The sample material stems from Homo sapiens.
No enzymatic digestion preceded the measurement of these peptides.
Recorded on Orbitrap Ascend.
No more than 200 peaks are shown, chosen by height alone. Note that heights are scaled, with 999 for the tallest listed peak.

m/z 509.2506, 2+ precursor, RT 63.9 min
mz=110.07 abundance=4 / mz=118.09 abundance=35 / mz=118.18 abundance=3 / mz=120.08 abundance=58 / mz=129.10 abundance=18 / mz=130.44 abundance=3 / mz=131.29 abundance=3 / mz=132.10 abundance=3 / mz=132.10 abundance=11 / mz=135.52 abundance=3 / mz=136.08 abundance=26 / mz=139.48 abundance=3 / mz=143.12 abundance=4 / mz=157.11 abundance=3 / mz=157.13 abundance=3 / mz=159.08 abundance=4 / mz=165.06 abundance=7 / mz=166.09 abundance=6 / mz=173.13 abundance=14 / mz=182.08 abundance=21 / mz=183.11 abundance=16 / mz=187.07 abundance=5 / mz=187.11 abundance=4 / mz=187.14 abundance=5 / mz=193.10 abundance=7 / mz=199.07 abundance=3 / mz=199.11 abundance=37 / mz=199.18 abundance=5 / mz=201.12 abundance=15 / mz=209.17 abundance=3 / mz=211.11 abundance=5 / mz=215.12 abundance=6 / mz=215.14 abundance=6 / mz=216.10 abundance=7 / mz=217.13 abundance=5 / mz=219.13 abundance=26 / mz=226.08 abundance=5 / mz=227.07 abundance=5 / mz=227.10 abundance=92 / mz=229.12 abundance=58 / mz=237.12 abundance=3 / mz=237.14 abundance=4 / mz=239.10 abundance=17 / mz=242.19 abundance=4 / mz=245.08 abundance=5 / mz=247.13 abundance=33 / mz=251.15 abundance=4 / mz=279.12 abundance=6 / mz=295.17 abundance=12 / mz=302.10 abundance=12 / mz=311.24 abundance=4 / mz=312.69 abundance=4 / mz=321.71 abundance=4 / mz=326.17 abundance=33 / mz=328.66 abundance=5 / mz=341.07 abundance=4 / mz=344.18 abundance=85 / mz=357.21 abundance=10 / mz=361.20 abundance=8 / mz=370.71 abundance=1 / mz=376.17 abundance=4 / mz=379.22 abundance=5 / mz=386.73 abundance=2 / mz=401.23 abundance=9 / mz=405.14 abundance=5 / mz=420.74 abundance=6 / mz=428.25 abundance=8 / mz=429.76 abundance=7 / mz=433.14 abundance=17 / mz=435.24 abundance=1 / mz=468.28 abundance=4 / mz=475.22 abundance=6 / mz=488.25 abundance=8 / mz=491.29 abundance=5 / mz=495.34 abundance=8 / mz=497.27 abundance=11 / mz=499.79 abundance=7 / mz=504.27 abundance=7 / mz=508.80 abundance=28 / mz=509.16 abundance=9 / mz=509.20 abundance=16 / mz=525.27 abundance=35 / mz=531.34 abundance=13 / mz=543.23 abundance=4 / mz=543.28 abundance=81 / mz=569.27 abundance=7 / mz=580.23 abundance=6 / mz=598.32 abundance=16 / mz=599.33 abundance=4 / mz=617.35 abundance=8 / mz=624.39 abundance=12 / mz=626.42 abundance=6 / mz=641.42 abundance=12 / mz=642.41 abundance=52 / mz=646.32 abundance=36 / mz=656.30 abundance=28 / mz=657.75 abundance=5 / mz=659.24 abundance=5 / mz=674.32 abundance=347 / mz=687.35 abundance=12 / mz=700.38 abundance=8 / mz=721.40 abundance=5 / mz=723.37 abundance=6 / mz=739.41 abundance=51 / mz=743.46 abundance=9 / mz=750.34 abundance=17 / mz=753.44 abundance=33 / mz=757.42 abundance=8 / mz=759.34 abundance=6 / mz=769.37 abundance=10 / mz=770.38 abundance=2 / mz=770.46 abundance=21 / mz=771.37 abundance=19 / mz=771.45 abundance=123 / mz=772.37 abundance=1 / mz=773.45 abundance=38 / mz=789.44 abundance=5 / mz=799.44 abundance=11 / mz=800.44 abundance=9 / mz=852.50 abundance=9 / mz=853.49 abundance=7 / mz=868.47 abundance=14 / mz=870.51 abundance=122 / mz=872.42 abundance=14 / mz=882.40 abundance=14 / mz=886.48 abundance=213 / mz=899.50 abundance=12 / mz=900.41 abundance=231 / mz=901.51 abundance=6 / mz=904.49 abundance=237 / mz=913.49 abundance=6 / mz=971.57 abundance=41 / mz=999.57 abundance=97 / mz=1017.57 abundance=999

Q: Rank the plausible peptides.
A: KLDADMPEV
Confidence: firm

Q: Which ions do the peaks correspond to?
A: 118.09 [y1], 229.12 [y2-H2O], 242.19 [b2], 247.13 [y2], 302.10 [DAD internal], 326.17 [y3-H2O], 328.66 [b6-H2O++], 344.18 [y3], 357.21 [b3], 428.25 [b4], 433.14 [DADM internal], 475.22 [y4], 525.27 [b5-H2O], 543.28 [b5], 646.32 [a6], 656.30 [b6-H2O], 674.32 [b6], 771.37 [b7], 772.37 [b7 M+1], 872.42 [a8], 882.40 [b8-H2O], 900.41 [b8]

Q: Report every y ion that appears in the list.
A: y1, y2, y3 and y4.

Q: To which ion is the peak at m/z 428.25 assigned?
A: The identity of the m/z 428.25 peak is b4: the first 4 residues (KLDA), charge 1+.